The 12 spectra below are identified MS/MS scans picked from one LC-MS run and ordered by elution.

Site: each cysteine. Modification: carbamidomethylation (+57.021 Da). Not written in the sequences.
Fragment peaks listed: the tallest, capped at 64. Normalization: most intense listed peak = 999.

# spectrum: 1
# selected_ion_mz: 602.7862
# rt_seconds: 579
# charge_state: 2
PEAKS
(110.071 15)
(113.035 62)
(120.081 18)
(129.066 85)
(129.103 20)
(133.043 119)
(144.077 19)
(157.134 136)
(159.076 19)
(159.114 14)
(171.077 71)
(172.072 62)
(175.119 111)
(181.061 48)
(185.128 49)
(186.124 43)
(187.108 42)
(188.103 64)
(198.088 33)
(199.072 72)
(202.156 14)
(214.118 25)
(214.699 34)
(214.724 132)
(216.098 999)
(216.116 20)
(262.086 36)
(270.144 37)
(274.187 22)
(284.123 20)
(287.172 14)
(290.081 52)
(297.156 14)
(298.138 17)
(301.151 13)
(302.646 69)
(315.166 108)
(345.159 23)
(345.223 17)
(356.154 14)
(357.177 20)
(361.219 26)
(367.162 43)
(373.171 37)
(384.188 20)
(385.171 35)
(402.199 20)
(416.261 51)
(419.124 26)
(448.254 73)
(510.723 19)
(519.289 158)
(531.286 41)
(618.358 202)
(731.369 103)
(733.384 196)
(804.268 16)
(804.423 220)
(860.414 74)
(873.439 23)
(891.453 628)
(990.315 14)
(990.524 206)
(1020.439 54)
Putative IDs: {"ALCEEADAAVR": 0.90}
PTMs: only the fixed ones
Precursor error: +2.0 ppm
Explained intensity: 16%
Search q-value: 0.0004
Observed mass: 1203.558 Da
Assignments: immonium C(cam) at 133.043; a2 at 157.134; y1 at 175.119; b2 at 185.128; y2 at 274.187; b3 at 345.159; y3 at 345.223; y4 at 416.261; y9^2+ at 510.723; y5 at 531.286; y7 at 731.369; y8 at 860.414; y9 at 1020.439

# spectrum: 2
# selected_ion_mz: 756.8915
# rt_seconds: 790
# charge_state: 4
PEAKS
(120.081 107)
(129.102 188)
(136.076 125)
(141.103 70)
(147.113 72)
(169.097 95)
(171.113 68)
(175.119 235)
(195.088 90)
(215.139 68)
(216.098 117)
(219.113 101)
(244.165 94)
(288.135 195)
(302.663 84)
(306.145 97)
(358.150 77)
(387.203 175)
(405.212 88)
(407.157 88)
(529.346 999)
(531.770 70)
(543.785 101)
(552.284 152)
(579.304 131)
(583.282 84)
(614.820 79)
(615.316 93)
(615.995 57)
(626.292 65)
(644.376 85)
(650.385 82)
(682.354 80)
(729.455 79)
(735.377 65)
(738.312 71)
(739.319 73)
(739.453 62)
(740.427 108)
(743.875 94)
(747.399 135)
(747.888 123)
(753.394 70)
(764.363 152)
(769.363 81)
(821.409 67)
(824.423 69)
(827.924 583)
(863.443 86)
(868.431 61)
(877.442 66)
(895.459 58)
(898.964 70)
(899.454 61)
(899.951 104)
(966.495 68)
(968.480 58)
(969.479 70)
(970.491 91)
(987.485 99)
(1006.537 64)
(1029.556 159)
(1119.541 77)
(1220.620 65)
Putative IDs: {"FASVPSGGGGVAVAAAAPASGGGGAAPAAEKKEEK": 0.90}
PTMs: none
Precursor error: +1.9 ppm
Explained intensity: 34%
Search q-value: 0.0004
Observed mass: 3023.537 Da
Assignments: immonium F at 120.081; y1-18 at 129.102; y1 at 147.113; internal-ASG at 216.098; b2 at 219.113; b3-18 at 288.135; b3 at 306.145; b4-18 at 387.203; b4 at 405.212; y18^3+ at 552.284; y12^2+ at 614.820; y16^2+ at 743.875; y18^2+ at 827.924; y19^2+ at 863.443; y20^2+ at 898.964; b12-18 at 969.479; b12 at 987.485; y9 at 1029.556

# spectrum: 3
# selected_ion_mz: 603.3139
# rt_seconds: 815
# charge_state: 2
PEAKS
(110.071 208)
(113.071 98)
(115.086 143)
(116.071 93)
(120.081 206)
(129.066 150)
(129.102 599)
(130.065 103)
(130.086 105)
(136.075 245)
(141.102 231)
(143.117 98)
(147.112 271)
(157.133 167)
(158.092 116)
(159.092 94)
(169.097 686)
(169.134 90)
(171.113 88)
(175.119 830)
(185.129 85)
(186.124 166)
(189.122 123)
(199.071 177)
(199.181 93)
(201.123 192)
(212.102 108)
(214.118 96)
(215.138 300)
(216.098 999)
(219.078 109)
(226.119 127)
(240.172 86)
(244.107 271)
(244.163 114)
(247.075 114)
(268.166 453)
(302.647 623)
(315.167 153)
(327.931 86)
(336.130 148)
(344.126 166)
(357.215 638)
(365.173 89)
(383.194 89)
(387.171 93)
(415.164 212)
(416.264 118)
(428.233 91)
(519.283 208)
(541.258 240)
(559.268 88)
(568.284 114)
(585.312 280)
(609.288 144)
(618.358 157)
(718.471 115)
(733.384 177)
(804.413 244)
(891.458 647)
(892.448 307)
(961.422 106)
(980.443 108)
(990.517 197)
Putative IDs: {"TNVSADVASSVR": 0.99}
PTMs: none
Precursor error: +7.0 ppm
Explained intensity: 28%
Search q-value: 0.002
Observed mass: 1204.613 Da
Assignments: y1-17 at 158.092; y1 at 175.119; b2-17 at 199.071; b2 at 216.098; b3 at 315.167; y5 at 519.283; y6 at 618.358; y7 at 733.384; y8 at 804.413; y9 at 891.458; y10 at 990.517

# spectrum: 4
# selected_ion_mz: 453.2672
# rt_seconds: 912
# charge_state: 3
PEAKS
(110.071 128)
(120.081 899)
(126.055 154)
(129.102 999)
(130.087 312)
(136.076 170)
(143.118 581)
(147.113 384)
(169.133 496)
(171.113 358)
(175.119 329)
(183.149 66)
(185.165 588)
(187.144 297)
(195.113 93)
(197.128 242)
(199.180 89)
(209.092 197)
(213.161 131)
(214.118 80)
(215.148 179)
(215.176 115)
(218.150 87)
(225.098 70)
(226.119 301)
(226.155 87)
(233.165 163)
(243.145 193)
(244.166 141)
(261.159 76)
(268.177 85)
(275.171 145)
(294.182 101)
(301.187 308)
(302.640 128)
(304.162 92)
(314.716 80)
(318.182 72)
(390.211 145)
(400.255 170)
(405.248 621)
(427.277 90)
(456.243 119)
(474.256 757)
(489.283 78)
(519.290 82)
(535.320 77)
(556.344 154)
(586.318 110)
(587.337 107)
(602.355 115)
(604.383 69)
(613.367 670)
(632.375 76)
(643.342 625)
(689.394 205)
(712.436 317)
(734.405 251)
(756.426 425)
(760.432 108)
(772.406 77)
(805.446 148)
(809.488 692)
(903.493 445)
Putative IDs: {"IVNKFLGGEVGPK": 0.99}
PTMs: none
Precursor error: +2.4 ppm
Explained intensity: 38%
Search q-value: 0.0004
Observed mass: 1356.780 Da
Assignments: immonium F at 120.081; y1-18 at 129.102; y1-17 at 130.087; y1 at 147.113; a2 at 185.165; b2 at 213.161; y2-18 at 226.155; y2 at 244.166; y3 at 301.187; internal-FLG at 318.182; internal-NKF at 390.211; y4 at 400.255; internal-VNKF at 489.283; y6 at 586.318; y7 at 643.342; y8 at 756.426; y9 at 903.493

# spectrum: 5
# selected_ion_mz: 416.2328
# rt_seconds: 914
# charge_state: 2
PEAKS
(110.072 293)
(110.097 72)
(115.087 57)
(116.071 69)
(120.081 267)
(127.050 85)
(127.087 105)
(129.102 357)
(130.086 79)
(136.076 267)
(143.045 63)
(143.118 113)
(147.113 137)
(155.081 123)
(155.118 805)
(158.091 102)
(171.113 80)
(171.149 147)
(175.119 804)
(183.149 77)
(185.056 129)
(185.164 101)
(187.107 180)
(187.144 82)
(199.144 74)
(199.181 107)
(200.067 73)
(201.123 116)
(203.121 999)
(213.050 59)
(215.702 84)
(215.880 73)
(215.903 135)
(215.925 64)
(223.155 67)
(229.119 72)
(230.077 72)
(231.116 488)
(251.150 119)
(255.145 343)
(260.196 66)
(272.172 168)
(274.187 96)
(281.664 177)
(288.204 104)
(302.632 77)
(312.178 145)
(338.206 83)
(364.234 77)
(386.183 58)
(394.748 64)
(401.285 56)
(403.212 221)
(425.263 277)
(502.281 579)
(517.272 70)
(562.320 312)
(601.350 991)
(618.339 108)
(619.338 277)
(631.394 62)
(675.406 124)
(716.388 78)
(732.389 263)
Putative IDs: {"VMVVMPR": 0.99}
PTMs: none
Precursor error: +0.5 ppm
Explained intensity: 43%
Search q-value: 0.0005
Observed mass: 830.451 Da
Assignments: y1-17 at 158.091; internal-VV-28 at 171.149; y1 at 175.119; internal-VV at 199.144; a2 at 203.121; b2 at 231.116; y2-17 at 255.145; y2 at 272.172; y3-17 at 386.183; y3 at 403.212; y4 at 502.281; y5 at 601.350; y6 at 732.389

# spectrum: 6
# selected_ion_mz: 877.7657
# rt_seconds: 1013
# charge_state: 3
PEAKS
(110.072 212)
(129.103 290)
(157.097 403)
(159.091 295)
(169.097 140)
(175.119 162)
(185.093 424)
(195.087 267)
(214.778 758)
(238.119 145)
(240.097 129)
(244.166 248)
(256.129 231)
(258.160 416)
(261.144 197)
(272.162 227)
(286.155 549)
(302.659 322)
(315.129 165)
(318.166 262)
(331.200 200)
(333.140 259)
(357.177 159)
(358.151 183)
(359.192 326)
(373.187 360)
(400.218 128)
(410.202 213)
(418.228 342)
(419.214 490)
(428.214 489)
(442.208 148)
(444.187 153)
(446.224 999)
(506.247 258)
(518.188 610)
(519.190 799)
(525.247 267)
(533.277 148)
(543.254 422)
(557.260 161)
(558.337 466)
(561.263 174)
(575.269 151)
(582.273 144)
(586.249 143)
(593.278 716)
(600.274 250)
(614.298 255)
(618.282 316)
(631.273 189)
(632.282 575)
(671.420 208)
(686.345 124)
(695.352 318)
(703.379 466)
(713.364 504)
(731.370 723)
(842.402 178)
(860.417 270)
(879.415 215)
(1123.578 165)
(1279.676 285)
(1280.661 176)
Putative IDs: {"SPATNDAQESHTIGVADEHIGAVVGR": 0.90}
PTMs: none
Precursor error: +2.6 ppm
Explained intensity: 15%
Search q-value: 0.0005
Observed mass: 2630.275 Da
Assignments: immonium H at 110.072; a2 at 157.097; y1 at 175.119; b2 at 185.093; b3-18 at 238.119; b3 at 256.129; b4 at 357.177; y6 at 558.337; b6 at 586.249; y7 at 671.420; y11 at 1123.578; y13 at 1279.676

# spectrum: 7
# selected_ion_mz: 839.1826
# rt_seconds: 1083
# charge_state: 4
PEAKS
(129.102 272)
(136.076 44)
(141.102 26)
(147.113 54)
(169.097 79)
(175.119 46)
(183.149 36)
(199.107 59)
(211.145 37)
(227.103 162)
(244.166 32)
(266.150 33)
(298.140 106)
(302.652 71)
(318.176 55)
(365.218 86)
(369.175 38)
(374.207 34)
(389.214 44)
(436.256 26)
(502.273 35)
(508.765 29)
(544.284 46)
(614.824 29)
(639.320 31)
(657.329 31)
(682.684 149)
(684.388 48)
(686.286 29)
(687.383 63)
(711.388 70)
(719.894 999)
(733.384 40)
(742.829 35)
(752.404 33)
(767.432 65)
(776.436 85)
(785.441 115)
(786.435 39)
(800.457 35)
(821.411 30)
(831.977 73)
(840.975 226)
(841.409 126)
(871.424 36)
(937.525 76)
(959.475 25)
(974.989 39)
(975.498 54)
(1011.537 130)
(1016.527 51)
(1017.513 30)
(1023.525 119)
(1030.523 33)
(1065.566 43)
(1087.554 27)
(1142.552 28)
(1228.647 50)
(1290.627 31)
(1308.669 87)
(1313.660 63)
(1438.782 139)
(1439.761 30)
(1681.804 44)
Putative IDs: {"KVEVEVTPEPEAPPAVPAAEPEAPAKDVTEEK": 0.90}
PTMs: none
Precursor error: +2.6 ppm
Explained intensity: 38%
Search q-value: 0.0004
Observed mass: 3352.701 Da
Assignments: y1-18 at 129.102; y1 at 147.113; b2-17 at 211.145; internal-APP at 266.150; internal-PEA at 298.140; internal-PPAV at 365.218; internal-PAAE at 369.175; internal-PAVPA at 436.256; y9^2+ at 508.765; y10^2+ at 544.284; y12^2+ at 657.329; y20^3+ at 682.684; b6 at 684.388; b7-18 at 767.432; b7 at 785.441; y16^2+ at 841.409; y19^2+ at 974.989; y19^2+ isotope at 975.498; b9 at 1011.537; y9 at 1016.527; y20^2+ at 1023.525; y10 at 1087.554; b12 at 1308.669; y12 at 1313.660; y16 at 1681.804

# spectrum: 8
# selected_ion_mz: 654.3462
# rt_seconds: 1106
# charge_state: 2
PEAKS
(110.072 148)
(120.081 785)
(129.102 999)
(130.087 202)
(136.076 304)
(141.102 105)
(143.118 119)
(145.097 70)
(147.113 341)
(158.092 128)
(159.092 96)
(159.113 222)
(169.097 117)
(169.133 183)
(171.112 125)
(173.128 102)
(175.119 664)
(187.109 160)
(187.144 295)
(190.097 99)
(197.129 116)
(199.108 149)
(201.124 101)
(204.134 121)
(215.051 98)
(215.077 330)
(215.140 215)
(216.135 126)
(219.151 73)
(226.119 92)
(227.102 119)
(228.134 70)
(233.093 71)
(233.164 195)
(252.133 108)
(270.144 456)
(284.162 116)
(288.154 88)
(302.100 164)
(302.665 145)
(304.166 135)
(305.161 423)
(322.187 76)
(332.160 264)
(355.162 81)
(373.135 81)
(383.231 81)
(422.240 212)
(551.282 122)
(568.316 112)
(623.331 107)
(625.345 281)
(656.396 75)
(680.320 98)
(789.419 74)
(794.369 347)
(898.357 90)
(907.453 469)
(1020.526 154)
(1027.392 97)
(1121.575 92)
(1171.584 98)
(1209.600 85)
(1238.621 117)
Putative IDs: {"VSTILNEEFQK": 0.99}
PTMs: none
Precursor error: +0.7 ppm
Explained intensity: 42%
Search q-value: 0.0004
Observed mass: 1306.678 Da
Assignments: immonium F at 120.081; y1-18 at 129.102; y1-17 at 130.087; y1 at 147.113; a2 at 159.113; b2-18 at 169.097; b2 at 187.109; b3-18 at 270.144; b3 at 288.154; internal-NEE at 373.135; b4-18 at 383.231; y3 at 422.240; y4 at 551.282; y5 at 680.320; y6 at 794.369; y7 at 907.453; y8 at 1020.526; y9 at 1121.575

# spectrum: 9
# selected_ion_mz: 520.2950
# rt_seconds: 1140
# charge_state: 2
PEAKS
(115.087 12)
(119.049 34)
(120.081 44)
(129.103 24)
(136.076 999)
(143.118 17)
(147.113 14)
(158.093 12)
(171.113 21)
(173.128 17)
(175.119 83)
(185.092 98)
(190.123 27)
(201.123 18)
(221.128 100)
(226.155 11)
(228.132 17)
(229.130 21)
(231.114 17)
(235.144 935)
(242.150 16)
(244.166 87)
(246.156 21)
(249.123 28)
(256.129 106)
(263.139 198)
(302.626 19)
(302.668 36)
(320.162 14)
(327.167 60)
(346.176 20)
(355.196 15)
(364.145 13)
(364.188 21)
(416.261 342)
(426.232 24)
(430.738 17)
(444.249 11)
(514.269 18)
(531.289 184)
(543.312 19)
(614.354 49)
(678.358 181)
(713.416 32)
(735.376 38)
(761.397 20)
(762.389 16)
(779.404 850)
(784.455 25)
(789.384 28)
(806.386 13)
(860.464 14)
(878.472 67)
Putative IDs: {"[Acetyl]-AAAAVAVAEPK": 0.90}
PTMs: acetylation on the N-terminus
Precursor error: +4.3 ppm
Explained intensity: 12%
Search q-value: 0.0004
Observed mass: 1038.575 Da
Assignments: y1-18 at 129.103; y1 at 147.113; b2 at 185.092; y2-18 at 226.155; a3 at 228.132; y2 at 244.166; b3 at 256.129; b4 at 327.167; y3-18 at 355.196; b5 at 426.232; y4 at 444.249; y5 at 543.312; y6 at 614.354; y7 at 713.416; y8 at 784.455

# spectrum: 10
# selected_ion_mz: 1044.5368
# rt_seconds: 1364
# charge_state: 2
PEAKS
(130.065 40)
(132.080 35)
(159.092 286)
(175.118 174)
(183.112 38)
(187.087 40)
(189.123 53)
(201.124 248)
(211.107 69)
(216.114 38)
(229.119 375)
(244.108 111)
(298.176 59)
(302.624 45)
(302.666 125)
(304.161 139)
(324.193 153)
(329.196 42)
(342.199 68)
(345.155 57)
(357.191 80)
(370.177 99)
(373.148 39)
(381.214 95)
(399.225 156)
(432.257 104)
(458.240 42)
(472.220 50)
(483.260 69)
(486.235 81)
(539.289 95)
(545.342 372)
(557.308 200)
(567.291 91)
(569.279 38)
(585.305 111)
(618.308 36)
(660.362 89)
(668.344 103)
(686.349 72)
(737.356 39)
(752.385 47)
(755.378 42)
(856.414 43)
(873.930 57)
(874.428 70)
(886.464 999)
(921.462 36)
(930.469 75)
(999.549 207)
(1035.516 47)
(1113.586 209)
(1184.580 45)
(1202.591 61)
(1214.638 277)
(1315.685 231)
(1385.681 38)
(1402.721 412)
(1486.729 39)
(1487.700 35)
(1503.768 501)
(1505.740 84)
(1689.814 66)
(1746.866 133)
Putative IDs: {"EVLGWTSTTNLPEDLKER": 0.99}
PTMs: none
Precursor error: +2.7 ppm
Explained intensity: 85%
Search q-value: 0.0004
Observed mass: 2087.059 Da
Assignments: immonium W at 159.092; y1 at 175.118; a2 at 201.124; b2-18 at 211.107; internal-GW-28 at 216.114; b2 at 229.119; internal-GW at 244.108; y2 at 304.161; b3-18 at 324.193; b3 at 342.199; internal-GWT at 345.155; internal-LGW at 357.191; b4-18 at 381.214; b4 at 399.225; y3 at 432.257; internal-LGWT at 458.240; y4 at 545.342; y9^2+ at 557.308; b5-18 at 567.291; b5 at 585.305; y5 at 660.362; b6-18 at 668.344; b6 at 686.349; y13^2+ at 752.385; b7-18 at 755.378; b8-18 at 856.414; y15^2+ at 873.930; b8 at 874.428; y7 at 886.464; y16-18^2+ at 921.462; y16^2+ at 930.469; y8 at 999.549; p-18^2+ at 1035.516; y9 at 1113.586; b11-18 at 1184.580; b11 at 1202.591; y10 at 1214.638; y11 at 1315.685; y12-17 at 1385.681; y12 at 1402.721; y13-17 at 1486.729; y13 at 1503.768; y15 at 1746.866

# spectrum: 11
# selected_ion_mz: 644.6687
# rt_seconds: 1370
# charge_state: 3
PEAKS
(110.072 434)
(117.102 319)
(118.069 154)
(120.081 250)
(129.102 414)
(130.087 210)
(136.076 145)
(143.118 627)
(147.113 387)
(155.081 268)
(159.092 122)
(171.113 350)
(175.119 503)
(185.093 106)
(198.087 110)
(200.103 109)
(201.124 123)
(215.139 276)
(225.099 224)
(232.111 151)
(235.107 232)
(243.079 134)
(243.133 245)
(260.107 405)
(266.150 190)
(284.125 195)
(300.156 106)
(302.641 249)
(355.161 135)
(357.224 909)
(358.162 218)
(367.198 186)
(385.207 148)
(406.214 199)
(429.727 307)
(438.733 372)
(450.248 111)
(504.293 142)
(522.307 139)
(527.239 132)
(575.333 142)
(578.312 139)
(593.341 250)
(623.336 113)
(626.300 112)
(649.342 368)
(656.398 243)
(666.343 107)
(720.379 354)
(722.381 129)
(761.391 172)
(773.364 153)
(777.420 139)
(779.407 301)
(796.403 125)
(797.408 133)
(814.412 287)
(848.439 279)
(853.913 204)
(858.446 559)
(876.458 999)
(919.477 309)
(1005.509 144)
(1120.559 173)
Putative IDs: {"VCPSVTLGLEPGEAFTVR": 0.99}
PTMs: only the fixed ones
Precursor error: +1.0 ppm
Explained intensity: 56%
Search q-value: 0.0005
Observed mass: 1930.984 Da
Assignments: immonium F at 120.081; internal-LG-28 at 143.118; internal-PG at 155.081; internal-LG at 171.113; y1 at 175.119; internal-PS at 185.093; internal-VT at 201.124; internal-TL at 215.139; a2 at 232.111; internal-LE at 243.133; b2 at 260.107; internal-EPG at 284.125; internal-GLE at 300.156; internal-PGEA at 355.161; y3-18 at 357.224; internal-PSVT at 385.207; y8-18^2+ at 429.727; y8^2+ at 438.733; y4-18 at 504.293; y4 at 522.307; y5-18 at 575.333; y5 at 593.341; b6-18 at 626.300; y6 at 722.381; y7-18 at 761.391; y7 at 779.407; b8-18 at 796.403; b8 at 814.412; y8-18 at 858.446; y8 at 876.458; y9 at 1005.509

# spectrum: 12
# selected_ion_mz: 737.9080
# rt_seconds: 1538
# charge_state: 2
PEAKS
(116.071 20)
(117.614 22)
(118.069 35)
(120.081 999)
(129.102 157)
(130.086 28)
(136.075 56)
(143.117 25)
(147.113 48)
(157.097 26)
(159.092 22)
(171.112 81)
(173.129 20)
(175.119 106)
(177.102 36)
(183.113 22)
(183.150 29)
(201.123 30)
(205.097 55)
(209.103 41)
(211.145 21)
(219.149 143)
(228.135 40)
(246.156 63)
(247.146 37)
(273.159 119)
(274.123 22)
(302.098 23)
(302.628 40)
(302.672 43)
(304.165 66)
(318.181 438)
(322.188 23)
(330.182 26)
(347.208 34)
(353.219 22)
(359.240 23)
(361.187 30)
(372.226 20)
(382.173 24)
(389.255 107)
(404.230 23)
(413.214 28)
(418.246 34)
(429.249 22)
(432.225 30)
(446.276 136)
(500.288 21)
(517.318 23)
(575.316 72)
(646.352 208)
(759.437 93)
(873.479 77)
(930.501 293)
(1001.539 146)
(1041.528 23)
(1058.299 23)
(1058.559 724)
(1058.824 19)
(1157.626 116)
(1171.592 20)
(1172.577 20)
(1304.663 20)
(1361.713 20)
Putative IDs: {"LGFVGAGNLAESIAR": 0.99}
PTMs: none
Precursor error: +5.1 ppm
Explained intensity: 80%
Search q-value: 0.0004
Observed mass: 1473.801 Da
Assignments: immonium F at 120.081; internal-VG-28 at 129.102; a2 at 143.117; internal-VG at 157.097; b2 at 171.112; internal-SI-28 at 173.129; y1 at 175.119; internal-GF-28 at 177.102; internal-SI-18 at 183.113; internal-SI at 201.123; internal-GF at 205.097; internal-FV-28 at 219.149; internal-NL at 228.135; y2 at 246.156; internal-FV at 247.146; internal-GFV at 304.165; b3 at 318.181; y3 at 359.240; internal-GFVG at 361.187; y4-17 at 429.249; y4 at 446.276; y5 at 575.316; y6 at 646.352; y7 at 759.437; y8 at 873.479; y9 at 930.501; y10 at 1001.539; y11-17 at 1041.528; y11 at 1058.559; y12 at 1157.626; y14 at 1361.713

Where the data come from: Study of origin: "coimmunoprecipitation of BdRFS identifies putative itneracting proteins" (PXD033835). Species: Brachypodium distachyon. Digestion of the proteins employed trypsin. Fragmentation was carried out by HCD, with Q Exactive HF as the instrument.